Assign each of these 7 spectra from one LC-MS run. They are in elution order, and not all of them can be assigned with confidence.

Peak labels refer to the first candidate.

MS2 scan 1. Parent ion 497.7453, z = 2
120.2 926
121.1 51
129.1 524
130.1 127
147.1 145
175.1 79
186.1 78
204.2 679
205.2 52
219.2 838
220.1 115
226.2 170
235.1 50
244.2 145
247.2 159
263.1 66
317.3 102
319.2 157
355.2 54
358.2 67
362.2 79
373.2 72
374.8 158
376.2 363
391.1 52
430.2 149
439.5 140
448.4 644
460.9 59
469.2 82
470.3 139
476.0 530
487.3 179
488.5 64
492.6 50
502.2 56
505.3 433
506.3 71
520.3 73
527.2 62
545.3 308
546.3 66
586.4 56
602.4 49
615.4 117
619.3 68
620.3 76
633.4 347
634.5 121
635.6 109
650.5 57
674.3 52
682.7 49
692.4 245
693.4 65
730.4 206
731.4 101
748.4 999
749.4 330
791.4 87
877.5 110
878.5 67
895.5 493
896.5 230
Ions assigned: 129.1 y_1-18, 147.1 y_1, 219.2 a_2, 247.2 b_2, 358.2 b_3-18, 362.2 y_3, 374.8 y_6^2, 376.2 b_3, 487.3 b_4-18, 505.3 b_4, 506.3 b_4 isotope, 602.4 y_5-17, 615.4 b_5-18, 619.3 y_5, 633.4 b_5, 634.5 b_5 isotope, 730.4 y_6-18 or b_6-17, 748.4 y_6, 749.4 y_6 isotope
ID: FVEEQNTK
Probability: 0.50
Runners-up: VFEEQNTK (0.10); something unlisted (0.40)
The peaks leave doubt about the order of one residue pair.

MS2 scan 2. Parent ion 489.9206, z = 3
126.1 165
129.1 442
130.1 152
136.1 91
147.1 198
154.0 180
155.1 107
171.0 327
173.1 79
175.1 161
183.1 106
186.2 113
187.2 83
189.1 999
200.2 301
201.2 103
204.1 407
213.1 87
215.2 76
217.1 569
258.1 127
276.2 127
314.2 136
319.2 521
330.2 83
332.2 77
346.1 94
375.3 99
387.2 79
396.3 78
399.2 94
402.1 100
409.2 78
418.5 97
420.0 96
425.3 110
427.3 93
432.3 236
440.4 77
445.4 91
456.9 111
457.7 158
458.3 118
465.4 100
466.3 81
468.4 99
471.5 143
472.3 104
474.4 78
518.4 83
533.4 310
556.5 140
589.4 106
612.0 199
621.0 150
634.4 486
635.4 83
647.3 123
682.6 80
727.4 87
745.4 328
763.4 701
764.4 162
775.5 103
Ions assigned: no assignments
ID: none found

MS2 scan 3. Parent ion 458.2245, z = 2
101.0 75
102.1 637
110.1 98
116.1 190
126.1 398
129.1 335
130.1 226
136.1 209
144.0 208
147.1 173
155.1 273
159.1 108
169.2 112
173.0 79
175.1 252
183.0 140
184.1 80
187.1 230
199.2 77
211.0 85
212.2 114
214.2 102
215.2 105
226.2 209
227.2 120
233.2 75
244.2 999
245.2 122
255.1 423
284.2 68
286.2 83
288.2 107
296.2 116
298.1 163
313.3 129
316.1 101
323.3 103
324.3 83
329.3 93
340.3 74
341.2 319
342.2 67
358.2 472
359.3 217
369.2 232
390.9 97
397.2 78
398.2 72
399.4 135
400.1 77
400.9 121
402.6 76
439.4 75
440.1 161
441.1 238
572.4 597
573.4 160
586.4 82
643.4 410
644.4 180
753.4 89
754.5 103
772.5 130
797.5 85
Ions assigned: 116.1 a_1, 129.1 y_1-18, 144.0 b_1, 147.1 y_1, 226.2 y_2-18, 244.2 y_2, 255.1 b_2-18, 340.3 y_3-18, 341.2 y_3-17, 358.2 y_3, 441.1 b_4-18, 572.4 y_5, 573.4 y_5 isotope, 643.4 y_6, 644.4 y_6 isotope, 754.5 y_7-18, 772.5 y_7
ID: [Acetyl]-TEADVNPK
Probability: 0.95
PTMs: acetylation on the N-terminus; Formula: C38H62N10O16; Intensity explained: 45%; Bonds covered: 6 of 7

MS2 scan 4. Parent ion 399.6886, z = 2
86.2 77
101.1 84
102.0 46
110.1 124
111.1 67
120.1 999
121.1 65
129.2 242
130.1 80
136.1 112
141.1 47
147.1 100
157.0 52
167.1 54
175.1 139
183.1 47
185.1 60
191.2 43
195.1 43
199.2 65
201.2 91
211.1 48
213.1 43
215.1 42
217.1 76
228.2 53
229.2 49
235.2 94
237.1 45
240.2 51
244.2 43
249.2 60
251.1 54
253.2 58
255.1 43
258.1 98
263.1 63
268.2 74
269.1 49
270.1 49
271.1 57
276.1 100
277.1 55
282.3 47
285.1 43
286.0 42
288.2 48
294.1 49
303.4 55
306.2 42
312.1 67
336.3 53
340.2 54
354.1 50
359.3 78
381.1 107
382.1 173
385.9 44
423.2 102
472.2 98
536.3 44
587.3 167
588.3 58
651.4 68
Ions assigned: no assignments
ID: no confident match

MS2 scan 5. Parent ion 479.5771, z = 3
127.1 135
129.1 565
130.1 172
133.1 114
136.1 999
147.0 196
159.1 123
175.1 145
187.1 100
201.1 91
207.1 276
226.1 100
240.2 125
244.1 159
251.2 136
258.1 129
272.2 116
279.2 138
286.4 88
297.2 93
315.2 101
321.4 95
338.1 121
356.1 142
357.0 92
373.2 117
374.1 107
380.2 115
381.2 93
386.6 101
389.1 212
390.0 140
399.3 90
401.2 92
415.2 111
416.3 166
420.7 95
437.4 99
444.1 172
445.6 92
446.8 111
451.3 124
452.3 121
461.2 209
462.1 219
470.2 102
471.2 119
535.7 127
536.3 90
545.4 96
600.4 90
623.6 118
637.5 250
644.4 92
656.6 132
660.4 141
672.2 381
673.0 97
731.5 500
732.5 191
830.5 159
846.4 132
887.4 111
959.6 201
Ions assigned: no assignments
ID: none found

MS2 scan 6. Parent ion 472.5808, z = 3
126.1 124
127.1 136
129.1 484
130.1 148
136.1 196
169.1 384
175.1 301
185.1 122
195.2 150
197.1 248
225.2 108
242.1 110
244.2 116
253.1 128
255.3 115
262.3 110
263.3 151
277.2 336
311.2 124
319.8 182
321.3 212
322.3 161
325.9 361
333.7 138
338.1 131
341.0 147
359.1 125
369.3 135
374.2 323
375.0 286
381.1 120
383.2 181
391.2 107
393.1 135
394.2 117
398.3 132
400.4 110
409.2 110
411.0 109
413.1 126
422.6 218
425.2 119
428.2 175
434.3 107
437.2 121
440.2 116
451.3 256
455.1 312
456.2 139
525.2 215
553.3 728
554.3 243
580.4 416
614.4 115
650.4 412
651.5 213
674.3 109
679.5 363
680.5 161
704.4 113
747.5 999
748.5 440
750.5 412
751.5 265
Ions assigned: 136.1 immonium Y, 175.1 y_1, 277.2 b_5^2, 321.3 y_2-17, 333.7 b_6^2, 369.3 b_7^2, 434.3 y_3-17, 451.3 y_3, 553.3 b_5, 554.3 b_5 isotope, 580.4 y_4, 679.5 y_5, 680.5 y_5 isotope, 750.5 y_6
ID: GDKDHIAVELYR
Probability: 0.95
PTMs: none; Formula: C62H98N18O20; Intensity explained: 29%; Bonds covered: 6 of 11

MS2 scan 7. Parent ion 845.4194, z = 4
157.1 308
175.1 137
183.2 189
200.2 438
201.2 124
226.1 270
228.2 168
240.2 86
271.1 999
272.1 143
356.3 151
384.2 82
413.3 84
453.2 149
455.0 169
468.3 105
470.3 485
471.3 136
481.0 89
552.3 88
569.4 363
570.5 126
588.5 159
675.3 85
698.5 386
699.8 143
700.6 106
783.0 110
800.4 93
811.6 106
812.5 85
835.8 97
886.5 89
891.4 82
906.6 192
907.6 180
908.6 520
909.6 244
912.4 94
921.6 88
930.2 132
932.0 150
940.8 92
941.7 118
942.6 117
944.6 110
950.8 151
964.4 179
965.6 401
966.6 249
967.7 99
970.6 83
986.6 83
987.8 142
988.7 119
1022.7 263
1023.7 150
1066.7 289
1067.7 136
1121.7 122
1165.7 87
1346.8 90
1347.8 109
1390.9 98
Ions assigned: no assignments
ID: no confident match

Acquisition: The sample under study is from Mus musculus. Cleavage enzyme: trypsin. Low-resolution MS/MS; allow 0.5 m/z on fragment masses.